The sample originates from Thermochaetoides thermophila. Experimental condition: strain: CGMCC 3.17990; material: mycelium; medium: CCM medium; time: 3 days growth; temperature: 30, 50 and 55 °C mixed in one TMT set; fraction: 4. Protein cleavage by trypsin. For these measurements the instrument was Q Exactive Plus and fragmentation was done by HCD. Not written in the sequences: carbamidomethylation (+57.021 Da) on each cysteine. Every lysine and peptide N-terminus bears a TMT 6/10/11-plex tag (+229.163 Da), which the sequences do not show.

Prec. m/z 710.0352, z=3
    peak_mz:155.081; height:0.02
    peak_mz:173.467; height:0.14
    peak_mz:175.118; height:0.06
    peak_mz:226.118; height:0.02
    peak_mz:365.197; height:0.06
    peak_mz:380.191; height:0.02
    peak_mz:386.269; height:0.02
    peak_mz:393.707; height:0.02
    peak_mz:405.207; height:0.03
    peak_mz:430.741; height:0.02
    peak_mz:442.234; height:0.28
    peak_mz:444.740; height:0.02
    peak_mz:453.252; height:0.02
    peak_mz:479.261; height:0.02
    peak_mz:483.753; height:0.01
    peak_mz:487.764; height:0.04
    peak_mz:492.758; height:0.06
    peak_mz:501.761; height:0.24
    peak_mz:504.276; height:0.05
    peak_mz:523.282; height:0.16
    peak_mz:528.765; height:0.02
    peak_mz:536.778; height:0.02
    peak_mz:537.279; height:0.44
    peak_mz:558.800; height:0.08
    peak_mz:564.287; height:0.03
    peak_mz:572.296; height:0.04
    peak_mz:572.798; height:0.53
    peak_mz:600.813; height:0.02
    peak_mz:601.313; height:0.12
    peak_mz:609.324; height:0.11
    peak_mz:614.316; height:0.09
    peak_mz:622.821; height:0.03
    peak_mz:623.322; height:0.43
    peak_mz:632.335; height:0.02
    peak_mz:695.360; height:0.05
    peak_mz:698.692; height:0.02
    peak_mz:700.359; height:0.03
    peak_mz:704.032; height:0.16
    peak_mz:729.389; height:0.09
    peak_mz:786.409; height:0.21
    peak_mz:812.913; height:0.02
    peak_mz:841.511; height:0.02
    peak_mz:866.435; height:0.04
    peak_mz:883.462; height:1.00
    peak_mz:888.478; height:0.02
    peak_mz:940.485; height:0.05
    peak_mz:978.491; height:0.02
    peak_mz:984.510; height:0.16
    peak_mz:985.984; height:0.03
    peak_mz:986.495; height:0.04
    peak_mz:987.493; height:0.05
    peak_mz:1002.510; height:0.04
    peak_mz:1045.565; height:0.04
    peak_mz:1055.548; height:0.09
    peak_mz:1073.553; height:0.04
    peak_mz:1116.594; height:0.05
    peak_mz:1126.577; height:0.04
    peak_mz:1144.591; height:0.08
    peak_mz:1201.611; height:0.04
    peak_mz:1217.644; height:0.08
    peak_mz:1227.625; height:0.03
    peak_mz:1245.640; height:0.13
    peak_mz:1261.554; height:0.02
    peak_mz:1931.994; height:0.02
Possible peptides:
  RPGSSSSNAATPGPQVTER [very high, 99%]
Mass error: -1.6 ppm | Bonds covered: 12 of 18 | From protein: Uncharacterized protein (CTHT_0017100, G0S2G0) | Location: 604-622 | Stretches of unproven order: P2-S7, T17-E18
Assigned peaks:
| m/z | ion |
|---|---|
| 175.118 | y1 +R |
| 405.207 | y3 +TE |
| 504.276 | y4 +V |
| 632.335 | y5 +Q |
| 729.389 | y6 +P |
| 365.197 | y6^2+ |
| 786.409 | y7 +G |
| 393.707 | y7^2+ |
| 883.462 | y8 +P |
| 442.234 | y8^2+ |
| 984.510 | y9 +T |
| 492.758 | y9^2+ |
| 1055.548 | y10 +A |
| 1126.577 | y11 +A |
| 386.269 | b1 +R |
| 888.478 | b7 |
| 444.740 | b7^2+ |
| 1002.510 | b8 +N |
| 501.761 | b8^2+ |
| 1073.553 | b9 +A |
| 537.279 | b9^2+ |
| 1144.591 | b10 +A |
| 572.798 | b10^2+ |
| 1245.640 | b11 +T |
| 623.322 | b11^2+ |
| 700.359 | b13^2+ +PG |
| 812.913 | b15^2+ +PQ |
| 866.435 | y8-17 |
| 483.753 | y9-18^2+ |
| 528.765 | b9-17^2+ |
| 564.287 | b10-17^2+ |
| 1227.625 | b11-18 |
| 1116.594 | a10 |
| 1217.644 | a11 |
| 704.032 | precursor-18^3+ |
| 155.081 | int PG |
| 226.118 | int PQ |
| 380.191 | int PGPQ |
| 479.261 | int PGPQV |